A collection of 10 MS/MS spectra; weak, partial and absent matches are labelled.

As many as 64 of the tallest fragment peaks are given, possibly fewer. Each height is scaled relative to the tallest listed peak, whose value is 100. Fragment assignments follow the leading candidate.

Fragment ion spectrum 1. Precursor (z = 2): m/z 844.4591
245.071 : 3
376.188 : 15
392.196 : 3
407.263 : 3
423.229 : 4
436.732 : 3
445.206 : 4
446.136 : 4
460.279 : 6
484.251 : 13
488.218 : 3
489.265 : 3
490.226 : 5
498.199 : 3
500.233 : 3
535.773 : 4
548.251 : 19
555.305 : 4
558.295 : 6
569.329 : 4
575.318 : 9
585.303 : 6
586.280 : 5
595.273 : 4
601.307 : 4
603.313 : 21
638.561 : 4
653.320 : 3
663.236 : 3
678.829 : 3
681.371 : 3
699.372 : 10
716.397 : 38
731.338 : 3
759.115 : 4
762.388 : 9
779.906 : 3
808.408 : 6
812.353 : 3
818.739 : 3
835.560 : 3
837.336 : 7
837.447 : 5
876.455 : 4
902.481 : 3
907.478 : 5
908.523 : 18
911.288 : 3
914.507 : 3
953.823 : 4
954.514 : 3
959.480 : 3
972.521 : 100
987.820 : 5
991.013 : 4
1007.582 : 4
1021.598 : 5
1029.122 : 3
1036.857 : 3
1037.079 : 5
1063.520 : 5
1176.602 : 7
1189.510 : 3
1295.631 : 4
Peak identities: y4 (548.251) | y6 +TI (762.388) | y8 +PL (972.521) | b3 +LDF (376.188) | b4 +L (489.265) | b5 +N (603.313) | b6 +I (716.397) | y4-CH4SO (484.251) | y8-H2O (954.514) | b5-H2O (585.303) | b5-NH3 (586.280) | b6-NH3 (699.372) | b8-H2O (908.523) | a5 (575.318)
Proposed peptide: LDFLNIPLTIPEM[Oxidation]R
Certainty: 0.55
Also possible: LDFLNIPLTIP[Oxidation]EMR - 0.30; none of these - 0.15
Species: Homo sapiens | Precursor neutral mass: 1686.904 Da

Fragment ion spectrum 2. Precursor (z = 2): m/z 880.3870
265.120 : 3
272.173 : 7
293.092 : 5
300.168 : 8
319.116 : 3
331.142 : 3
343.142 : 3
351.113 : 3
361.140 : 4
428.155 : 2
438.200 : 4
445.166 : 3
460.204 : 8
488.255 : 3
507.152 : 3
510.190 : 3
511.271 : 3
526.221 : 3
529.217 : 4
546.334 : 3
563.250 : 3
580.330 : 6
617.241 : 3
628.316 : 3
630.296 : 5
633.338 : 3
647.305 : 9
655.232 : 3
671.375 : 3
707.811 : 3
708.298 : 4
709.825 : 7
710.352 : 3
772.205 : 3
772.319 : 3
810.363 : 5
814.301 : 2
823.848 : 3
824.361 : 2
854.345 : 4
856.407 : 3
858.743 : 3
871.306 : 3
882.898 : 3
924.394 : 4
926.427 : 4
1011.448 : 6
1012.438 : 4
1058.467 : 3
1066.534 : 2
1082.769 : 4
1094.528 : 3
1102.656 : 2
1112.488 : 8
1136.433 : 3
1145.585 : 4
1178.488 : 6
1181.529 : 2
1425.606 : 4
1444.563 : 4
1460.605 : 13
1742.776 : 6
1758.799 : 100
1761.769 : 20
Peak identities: y5 (647.305) | y6 +Y (810.363) | y7 +N (924.394) | y8 +S (1011.448) | y9 +T (1112.488) | y12 +C[Carbamidomethyl]ST (1460.605) | y13++ +W (823.848) | b2 +LW (300.168) | b3 +C[Carbamidomethyl] (460.204) | b4-H2O (529.217) | a2 (272.173)
Proposed peptide: LWC[Carbamidomethyl]STTSNYEQDQK
Certainty: 0.99
Molecular formula: C74H110N20O28S | Intensity explained: 20% | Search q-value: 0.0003 | Species: Homo sapiens | Precursor neutral mass: 1758.759 Da | Specificity: one end was not made by the enzyme

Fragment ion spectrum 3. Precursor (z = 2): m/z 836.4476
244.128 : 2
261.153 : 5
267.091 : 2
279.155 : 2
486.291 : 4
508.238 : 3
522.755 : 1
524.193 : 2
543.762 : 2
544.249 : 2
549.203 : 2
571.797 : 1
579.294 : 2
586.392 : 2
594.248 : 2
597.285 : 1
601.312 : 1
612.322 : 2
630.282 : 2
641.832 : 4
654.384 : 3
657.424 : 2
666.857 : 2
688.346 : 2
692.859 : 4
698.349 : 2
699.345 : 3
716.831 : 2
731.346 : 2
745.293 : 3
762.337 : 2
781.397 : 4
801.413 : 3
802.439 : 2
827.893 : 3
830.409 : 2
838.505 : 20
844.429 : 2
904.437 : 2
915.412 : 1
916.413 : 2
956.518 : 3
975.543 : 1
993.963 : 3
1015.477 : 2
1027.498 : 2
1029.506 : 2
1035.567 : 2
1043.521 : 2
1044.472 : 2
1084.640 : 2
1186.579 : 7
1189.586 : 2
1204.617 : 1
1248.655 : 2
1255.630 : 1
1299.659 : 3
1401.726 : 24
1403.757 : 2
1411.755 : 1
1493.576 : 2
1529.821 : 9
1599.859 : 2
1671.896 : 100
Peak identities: y2 +NK (261.153) | y5 +VLL (586.392) | y6 +A (657.424) | y14 (1401.726) | y15 +K (1529.821) | b8 (698.349) | b11 +TTD (1015.477) | b11++ (508.238) | b12++ +A (543.762) | b15 +VLL (1411.755) | y2-NH3 (244.128) | y14-NH3++ (692.859) | b9-H2O (781.397) | precursor (1671.896)
Proposed peptide: AAKPGAN[Deamidated]STTDAVLLNK
Certainty: 0.40
Also possible: none of these - 0.60
Precursor neutral mass: 1670.881 Da

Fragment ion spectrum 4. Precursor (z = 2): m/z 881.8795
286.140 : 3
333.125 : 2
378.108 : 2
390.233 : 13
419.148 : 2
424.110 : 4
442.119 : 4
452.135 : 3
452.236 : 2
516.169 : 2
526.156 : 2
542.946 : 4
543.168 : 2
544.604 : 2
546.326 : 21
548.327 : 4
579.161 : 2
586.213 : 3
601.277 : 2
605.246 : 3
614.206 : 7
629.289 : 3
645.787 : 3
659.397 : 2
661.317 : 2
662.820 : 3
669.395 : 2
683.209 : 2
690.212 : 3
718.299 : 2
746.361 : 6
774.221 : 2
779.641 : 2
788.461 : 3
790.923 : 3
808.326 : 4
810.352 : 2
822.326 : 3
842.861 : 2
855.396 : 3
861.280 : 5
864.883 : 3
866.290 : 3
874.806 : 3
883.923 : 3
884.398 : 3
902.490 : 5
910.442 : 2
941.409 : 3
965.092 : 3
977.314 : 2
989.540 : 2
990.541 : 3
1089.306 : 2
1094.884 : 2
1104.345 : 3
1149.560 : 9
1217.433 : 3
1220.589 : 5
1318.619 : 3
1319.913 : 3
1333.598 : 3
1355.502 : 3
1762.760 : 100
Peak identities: y4 (390.233) | y6 +GV (546.326) | y7 +I (659.397) | y8 +E (788.461) | y9 +N (902.490) | y10 +S (989.540) | y11 +C[Carbamidomethyl] (1149.560) | y12 +A (1220.589) | y13++ +T (661.317) | b5 (442.119) | b6 +T (543.168) | b7 +A (614.206) | b8 +C[Carbamidomethyl] (774.221) | b9 +S (861.280) | b11 +NE (1104.345) | b12 +I (1217.433) | b5-H2O (424.110) | b14-H2O (1355.502) | a7 (586.213) | precursor (1762.760)
Proposed peptide: GDN[Ammonia-loss]GDTAC[Carbamidomethyl]SNEIGVGVSK
Certainty: 0.70
Also possible: none of these - 0.30
Precursor neutral mass: 1761.744 Da

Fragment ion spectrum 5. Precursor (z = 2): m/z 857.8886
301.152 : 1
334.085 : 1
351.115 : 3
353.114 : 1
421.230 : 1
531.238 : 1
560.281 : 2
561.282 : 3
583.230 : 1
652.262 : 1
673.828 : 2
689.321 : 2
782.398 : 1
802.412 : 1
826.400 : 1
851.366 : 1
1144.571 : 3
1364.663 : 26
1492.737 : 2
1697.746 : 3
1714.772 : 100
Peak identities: y5 (560.281) | y6 +E (689.321) | y7 +L (802.412) | y12 (1364.663) | y13 +K (1492.737) | b2 +C[Cysteinyl]K (351.115) | b5 +PGF (652.262) | y12-H2O++ (673.828) | b2-NH3 (334.085) | precursor (1714.772)
Proposed peptide: C[Cysteinyl]KPGFFNLESSNPR
Certainty: 0.40
Also possible: none of these - 0.60
Precursor neutral mass: 1713.763 Da

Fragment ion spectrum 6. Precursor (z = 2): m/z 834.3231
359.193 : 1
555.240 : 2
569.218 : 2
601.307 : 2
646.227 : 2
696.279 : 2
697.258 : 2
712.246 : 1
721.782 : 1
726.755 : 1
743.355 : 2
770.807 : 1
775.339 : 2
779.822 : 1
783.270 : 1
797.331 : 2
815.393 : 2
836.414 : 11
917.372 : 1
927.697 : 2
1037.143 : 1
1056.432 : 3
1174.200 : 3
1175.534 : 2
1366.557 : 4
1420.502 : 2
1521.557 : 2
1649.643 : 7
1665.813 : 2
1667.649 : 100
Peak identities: y5 (696.279) | y6 +T (797.331) | y8 +C[Carbamidomethyl]V (1056.432) | y10 +FY (1366.557) | b11 (1420.502) | b12 +T (1521.557) | precursor (1667.649)
Proposed peptide: GEDFYC[Carbamidomethyl]VTC[Carbamidomethyl]HETK with a sodium ion in place of a proton (+21.982 Da) (unlocalised)
Certainty: 0.40
Also possible: none of these - 0.60
Precursor neutral mass: 1666.632 Da

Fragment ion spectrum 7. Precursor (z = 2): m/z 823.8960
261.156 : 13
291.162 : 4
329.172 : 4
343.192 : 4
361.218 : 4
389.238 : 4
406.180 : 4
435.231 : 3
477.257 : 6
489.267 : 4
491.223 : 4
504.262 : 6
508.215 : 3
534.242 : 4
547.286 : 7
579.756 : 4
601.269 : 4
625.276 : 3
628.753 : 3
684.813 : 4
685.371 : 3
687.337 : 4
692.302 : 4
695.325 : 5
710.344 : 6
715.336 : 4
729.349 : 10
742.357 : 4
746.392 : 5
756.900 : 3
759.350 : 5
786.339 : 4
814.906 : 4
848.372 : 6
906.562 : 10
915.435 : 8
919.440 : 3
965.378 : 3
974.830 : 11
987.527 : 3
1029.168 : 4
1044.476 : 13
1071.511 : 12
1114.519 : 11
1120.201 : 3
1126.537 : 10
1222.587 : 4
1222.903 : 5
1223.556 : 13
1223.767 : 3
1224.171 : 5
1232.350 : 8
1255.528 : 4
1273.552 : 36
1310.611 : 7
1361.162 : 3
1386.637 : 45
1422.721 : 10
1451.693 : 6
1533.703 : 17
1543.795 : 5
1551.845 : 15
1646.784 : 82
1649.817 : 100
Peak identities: y3 +SGK (291.162) | y5 +SV (477.257) | y7 +HD (729.349) | y8 +W (915.435) | y9 +E (1044.476) | y10++ +N (579.756) | y11 +N[Deamidated] (1273.552) | y12 +I (1386.637) | y13 +F (1533.703) | b2 +IF (261.156) | b4 +IN[Deamidated] (489.267) | y11-H2O (1255.528) | y11-NH3++ (628.753) | y12-H2O++ (684.813) | b6-NH3 (715.336)
Proposed peptide: IFIN[Deamidated]NEWHDSVSGK
Certainty: 0.98
Molecular formula: C74H107N19O24 | Intensity explained: 28% | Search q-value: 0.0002 | Species: Homo sapiens | Precursor neutral mass: 1645.777 Da

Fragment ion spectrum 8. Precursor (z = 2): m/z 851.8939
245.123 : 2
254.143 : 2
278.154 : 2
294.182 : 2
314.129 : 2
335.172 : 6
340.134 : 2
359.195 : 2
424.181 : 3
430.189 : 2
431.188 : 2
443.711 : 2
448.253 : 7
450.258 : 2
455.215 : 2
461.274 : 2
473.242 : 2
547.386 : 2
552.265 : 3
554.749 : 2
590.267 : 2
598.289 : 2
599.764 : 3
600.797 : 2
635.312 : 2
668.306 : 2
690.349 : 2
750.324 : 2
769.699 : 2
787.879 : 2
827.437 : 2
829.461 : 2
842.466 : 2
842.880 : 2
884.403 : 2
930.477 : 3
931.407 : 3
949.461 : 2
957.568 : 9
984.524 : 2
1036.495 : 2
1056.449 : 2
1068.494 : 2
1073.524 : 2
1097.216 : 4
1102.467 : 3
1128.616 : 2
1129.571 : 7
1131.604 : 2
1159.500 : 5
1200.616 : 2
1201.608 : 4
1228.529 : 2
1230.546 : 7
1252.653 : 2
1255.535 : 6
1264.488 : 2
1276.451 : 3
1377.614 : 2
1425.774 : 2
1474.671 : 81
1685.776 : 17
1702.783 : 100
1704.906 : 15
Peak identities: y2 +MK (278.154) | y3 +G (335.172) | y4 +I (448.253) | y8 (931.407) | y10 +DL (1159.500) | y11 +A (1230.546) | y12 +F (1377.614) | y13 +P (1474.671) | b4 (473.242) | b11 (1255.535) | precursor-H2O++ (842.880) | precursor (1702.783)
Proposed peptide: EVPFADLSNMEIGMK with a sodium ion in place of a proton (+21.982 Da); the site is not settled
Certainty: 0.90
Species: Homo sapiens | Precursor neutral mass: 1701.773 Da

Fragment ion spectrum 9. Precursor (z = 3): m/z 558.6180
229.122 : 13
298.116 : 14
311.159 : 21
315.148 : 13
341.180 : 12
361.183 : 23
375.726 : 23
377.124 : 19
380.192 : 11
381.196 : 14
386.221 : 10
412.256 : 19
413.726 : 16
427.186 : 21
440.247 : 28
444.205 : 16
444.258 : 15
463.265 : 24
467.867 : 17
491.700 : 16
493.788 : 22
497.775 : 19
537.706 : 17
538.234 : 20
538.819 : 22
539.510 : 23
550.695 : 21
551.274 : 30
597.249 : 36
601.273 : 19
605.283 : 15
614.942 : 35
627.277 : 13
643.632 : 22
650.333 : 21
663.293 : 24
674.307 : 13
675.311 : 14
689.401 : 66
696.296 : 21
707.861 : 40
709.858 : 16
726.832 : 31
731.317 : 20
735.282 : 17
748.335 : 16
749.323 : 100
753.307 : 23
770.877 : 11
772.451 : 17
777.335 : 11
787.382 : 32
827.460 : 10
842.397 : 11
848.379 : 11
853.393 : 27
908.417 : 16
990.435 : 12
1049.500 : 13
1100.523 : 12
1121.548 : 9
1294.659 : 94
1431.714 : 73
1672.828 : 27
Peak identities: y3 +DAR (361.183) | y6 +SWN[Deamidated] (749.323) | y7 +V (848.379) | y11 (1294.659) | y12 +H (1431.714) | b3 +LEH (380.192) | b6 +PVL (689.401) | b7++ +H (413.726) | b8++ +V (463.265) | y6-H2O (731.317) | b9-H2O++ (497.775)
Proposed peptide: LEHPVLHVSWN[Deamidated]DAR
Certainty: 0.55
Also possible: none of these - 0.45
Precursor neutral mass: 1672.832 Da

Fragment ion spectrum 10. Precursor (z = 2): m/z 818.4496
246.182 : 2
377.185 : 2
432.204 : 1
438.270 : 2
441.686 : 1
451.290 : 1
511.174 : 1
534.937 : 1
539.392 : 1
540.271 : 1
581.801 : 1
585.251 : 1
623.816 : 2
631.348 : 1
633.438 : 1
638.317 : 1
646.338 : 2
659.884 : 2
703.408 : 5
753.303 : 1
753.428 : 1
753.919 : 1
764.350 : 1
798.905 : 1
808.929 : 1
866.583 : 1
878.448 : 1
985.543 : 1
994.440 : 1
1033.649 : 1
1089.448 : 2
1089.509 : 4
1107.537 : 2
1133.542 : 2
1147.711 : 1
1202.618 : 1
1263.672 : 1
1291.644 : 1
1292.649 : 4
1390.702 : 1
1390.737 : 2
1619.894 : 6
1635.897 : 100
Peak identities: -
Proposed peptide: no peptide assigned
Precursor neutral mass: 1634.885 Da

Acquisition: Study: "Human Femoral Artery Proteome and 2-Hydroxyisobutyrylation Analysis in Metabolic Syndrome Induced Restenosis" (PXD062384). Origin (species): Homo sapiens. For digestion, trypsin was used. Recorded on timsTOF Pro. Processing: isotope clusters collapsed and converted to charge 1; other peaks left as measured.